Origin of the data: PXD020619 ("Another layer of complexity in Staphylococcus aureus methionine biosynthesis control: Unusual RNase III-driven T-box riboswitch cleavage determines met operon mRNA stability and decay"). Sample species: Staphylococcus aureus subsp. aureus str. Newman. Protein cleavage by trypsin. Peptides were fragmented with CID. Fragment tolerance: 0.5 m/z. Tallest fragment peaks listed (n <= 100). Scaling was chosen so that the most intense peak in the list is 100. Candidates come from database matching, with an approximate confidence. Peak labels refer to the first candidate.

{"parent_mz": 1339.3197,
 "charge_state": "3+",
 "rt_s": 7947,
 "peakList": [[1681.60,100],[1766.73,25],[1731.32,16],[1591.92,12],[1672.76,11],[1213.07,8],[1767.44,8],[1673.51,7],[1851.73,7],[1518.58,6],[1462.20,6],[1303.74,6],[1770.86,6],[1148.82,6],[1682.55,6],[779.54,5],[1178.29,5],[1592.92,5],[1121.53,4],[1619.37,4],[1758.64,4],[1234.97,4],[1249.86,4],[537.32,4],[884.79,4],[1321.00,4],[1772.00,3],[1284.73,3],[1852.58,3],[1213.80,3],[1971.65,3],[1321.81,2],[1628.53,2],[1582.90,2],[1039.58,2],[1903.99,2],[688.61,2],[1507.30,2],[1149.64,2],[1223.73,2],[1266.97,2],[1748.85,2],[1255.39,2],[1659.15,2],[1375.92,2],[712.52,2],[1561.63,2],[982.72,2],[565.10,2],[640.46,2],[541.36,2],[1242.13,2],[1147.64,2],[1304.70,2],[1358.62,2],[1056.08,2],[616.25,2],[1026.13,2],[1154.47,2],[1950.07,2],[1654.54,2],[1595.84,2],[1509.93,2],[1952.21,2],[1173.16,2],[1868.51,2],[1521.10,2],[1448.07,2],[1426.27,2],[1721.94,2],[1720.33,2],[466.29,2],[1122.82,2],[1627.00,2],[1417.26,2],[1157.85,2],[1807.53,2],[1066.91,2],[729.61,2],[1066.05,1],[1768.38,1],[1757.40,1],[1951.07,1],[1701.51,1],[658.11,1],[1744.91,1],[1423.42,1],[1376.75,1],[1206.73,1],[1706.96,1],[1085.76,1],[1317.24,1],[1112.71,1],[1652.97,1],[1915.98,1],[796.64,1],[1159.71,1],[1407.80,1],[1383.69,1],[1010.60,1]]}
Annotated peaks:
| m/z | ion |
|---|---|
| 779.54 | y6 |
| 1121.53 | y9 +LND |
| 1284.73 | y10 +Y |
| 1591.92 | y13 +GSY |
| 1462.20 | y25++ |
| 1582.90 | y27++ +QI |
| 1681.60 | y29++ +PT |
| 1731.32 | y30++ +V |
| 1766.73 | y31++ +A |
| 1213.07 | b23++ |
| 1619.37 | b30++ |
| 1672.76 | y29-H2O++ |
| 537.32 | b6-H2O |
| 1592.92 | y13 M+1 |
Match: SLLGIAVPTQIATHDSDFAKN(deam)EDGSYYLNDSEFQLR (confidence 80%)
Measured neutral mass: 4014.937 Da